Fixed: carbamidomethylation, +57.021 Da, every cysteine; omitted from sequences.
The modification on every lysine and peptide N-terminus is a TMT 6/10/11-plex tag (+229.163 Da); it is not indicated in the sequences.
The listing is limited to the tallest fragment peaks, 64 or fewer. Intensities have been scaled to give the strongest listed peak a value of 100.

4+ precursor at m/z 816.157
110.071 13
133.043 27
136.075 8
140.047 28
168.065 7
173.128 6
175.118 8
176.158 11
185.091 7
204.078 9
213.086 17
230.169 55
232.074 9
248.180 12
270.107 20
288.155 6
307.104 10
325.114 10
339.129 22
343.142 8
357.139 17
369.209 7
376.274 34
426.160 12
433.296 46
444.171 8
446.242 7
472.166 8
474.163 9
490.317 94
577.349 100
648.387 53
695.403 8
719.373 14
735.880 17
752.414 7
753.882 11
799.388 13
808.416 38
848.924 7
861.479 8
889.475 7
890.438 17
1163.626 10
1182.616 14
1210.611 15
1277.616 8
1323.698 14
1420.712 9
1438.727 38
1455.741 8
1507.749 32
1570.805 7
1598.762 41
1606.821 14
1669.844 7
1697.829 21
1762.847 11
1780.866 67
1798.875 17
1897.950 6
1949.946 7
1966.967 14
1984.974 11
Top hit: unknown
Observed mass: 3260.599 Da

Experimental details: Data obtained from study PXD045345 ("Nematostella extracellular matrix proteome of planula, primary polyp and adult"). The sample under study is from Nematostella vectensis. The sample: material: decellularized mesoglea (extracellular matrix). The digest was prepared with trypsin. Instrument: Q Exactive.